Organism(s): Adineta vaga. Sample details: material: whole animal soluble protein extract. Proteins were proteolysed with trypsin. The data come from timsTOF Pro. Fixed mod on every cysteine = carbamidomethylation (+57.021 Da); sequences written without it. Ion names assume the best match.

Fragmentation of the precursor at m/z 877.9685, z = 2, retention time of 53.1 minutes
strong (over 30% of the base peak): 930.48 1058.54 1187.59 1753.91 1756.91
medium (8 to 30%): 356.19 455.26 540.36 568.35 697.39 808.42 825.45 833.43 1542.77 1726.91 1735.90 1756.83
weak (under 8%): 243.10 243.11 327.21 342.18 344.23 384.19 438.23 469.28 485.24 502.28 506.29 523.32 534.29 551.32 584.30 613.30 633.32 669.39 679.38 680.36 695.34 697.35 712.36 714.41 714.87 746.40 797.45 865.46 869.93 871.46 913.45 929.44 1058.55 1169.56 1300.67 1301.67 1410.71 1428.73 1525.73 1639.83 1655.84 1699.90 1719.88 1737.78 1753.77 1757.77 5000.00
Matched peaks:
m/z 930.48: y8
m/z 1187.59: y10
m/z 1058.54: y9
m/z 825.45: b7
m/z 455.26: b4
m/z 568.35: b5
m/z 697.39: b6
m/z 1542.77: y13
m/z 808.42: b7-NH3
m/z 833.43: y7
m/z 356.19: internal-LNQ
m/z 551.32: b5-NH3
m/z 633.32: y5
m/z 746.40: y6
m/z 485.24: internal-NQIE
m/z 502.28: y4
m/z 913.45: y8-NH3
m/z 1301.67: y11 iso1
m/z 327.21: b3
m/z 469.28: internal-LNQI
m/z 680.36: b6-NH3
m/z 1300.67: y11
m/z 1525.73: y13-NH3
m/z 438.23: b4-NH3
m/z 1655.84: y14
m/z 1428.73: y12
m/z 243.11: internal-NQ
m/z 797.45: a7
m/z 1410.71: y12-H2O
m/z 714.87: y12^2
m/z 679.38: b6-H2O
m/z 669.39: a6
Likeliest peptide: VLNQIEQPSLMNNVR
Confidence in the match: 99%
Modified residues: none | Chemical formula: C74H127N23O24S | Error: +4.5 ppm | Cleavages seen: 11 of 14 | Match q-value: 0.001 | Precursor neutral mass: 1753.922 Da | Residues the ladder does not order: N12-R15